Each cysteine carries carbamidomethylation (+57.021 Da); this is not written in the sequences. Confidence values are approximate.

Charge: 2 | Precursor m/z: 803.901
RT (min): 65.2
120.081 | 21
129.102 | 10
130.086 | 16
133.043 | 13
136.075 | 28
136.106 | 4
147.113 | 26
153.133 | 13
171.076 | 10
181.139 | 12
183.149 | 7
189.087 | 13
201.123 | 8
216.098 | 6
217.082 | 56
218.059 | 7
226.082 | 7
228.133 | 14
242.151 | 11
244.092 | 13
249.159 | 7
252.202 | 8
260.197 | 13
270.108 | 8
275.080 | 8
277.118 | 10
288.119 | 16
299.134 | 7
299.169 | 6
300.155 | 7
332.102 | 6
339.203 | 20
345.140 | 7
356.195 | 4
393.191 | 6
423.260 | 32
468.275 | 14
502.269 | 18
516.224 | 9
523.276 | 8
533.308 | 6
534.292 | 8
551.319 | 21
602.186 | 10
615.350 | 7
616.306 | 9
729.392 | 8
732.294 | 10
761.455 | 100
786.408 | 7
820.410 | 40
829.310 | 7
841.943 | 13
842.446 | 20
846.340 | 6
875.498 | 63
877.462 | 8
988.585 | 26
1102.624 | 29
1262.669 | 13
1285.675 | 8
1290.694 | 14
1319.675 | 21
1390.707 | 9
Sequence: TDAGCNLNPLQYIK
Est. probability: 99%
Calculated mass: 1605.7821 Da; Backbone bonds with an ion: 11 of 13; Source protein: Sec1 family domain-containing protein 1 (SCFD1, Q8WVM8); Location: 481-494; Measured neutral mass: 1605.787 Da; Order not shown by the fragments: T1-D2, P9-L10
Identified fragments:
120.081 | 21 none
129.102 | 10 y1-H2O
130.086 | 16 y1-NH3
133.043 | 13 imm(C(cam))
136.075 | 28 imm(Y)
136.106 | 4 none
147.113 | 26 y1
153.133 | 13 none
171.076 | 10 none
181.139 | 12 none
183.149 | 7 none
189.087 | 13 a2
201.123 | 8 none
216.098 | 6 none
217.082 | 56 b2
218.059 | 7 GC internal
226.082 | 7 none
228.133 | 14 NL internal
242.151 | 11 LQ internal
244.092 | 13 DAG internal
249.159 | 7 none
252.202 | 8 none
260.197 | 13 y2
270.108 | 8 b3-H2O
275.080 | 8 CN internal
277.118 | 10 none
288.119 | 16 b3
299.134 | 7 none
299.169 | 6 none
300.155 | 7 none
332.102 | 6 GCN internal
339.203 | 20 PLQ internal
345.140 | 7 b4
356.195 | 4 none
393.191 | 6 none
423.260 | 32 y3
468.275 | 14 none
502.269 | 18 PLQY internal
516.224 | 9 none
523.276 | 8 none
533.308 | 6 y4-H2O
534.292 | 8 y4-NH3
551.319 | 21 y4
602.186 | 10 b6-NH3
615.350 | 7 PLQYI internal
616.306 | 9 none
729.392 | 8 none
732.294 | 10 b7
761.455 | 100 y6
786.408 | 7 none
820.410 | 40 none
829.310 | 7 b8-NH3
841.943 | 13 none
842.446 | 20 none
846.340 | 6 b8
875.498 | 63 y7
877.462 | 8 none
988.585 | 26 y8
1102.624 | 29 y9
1262.669 | 13 none
1285.675 | 8 none
1290.694 | 14 none
1319.675 | 21 y11
1390.707 | 9 y12

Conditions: The biological material was derived from Homo sapiens. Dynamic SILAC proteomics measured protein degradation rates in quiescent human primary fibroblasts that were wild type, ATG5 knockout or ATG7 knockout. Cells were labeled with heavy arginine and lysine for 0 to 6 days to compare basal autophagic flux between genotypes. Conditions of this sample: strain: HCA2-hTert; material: primary fibroblasts; genotype: ATG7 knockout; treatment: heavy SILAC labeling (13C6 Arg, 13C6 Lys); time: 6 days of labeling; medium: SILAC MEM with 15% dialyzed FBS; setting: confluent quiescent culture. Fragmented using HCD.